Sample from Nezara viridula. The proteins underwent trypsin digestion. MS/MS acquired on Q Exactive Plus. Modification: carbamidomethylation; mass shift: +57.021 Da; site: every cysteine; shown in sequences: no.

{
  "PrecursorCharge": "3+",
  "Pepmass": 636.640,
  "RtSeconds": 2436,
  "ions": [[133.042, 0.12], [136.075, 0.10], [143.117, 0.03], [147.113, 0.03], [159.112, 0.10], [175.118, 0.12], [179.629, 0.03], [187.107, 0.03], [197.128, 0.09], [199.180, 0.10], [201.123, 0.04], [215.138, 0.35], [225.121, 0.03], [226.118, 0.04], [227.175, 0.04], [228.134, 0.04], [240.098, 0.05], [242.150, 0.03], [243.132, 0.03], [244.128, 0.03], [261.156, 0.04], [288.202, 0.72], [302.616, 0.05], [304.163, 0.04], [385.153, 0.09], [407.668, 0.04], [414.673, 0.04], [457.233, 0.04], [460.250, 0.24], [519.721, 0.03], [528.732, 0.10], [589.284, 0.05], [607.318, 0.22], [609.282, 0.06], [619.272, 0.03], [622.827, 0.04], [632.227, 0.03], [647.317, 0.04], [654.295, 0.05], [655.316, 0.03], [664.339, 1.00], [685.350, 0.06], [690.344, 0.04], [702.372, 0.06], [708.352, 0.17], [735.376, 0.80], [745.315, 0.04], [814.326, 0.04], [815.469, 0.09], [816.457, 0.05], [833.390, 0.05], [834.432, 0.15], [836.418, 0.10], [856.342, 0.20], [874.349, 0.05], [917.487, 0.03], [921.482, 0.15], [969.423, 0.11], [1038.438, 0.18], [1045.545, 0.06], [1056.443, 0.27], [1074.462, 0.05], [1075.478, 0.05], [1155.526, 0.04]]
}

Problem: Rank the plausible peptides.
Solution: EICGGHGYLSVAGFGDLR
Est. probability: 99%

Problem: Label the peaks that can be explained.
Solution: 133.04 = imm(C(cam)), 136.08 = imm(Y), 159.11 = int. SV-CO, 175.12 = y1, 187.11 = int. SV, 201.12 = int. LS, 215.14 = a2, 225.12 = b2-H2O, 228.13 = int. VAG, 243.13 = b2, 288.20 = y2, 304.16 = y5 2+, 385.15 = b3-H2O, 460.25 = y4, 528.73 = b10-H2O 2+, 607.32 = y5, 647.32 = y6-NH3, 664.34 = y6, 735.38 = y7, 833.39 = y16 2+, 856.34 = b8-H2O, 874.35 = b8, 921.48 = y9, 969.42 = b9-H2O, 1056.44 = b10-H2O, 1074.46 = b10, 1155.53 = b11-H2O

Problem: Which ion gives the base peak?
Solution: The peak at m/z 664.339 is the ion y6, which here means the last 6 residues (GFGDLR), charge 1+.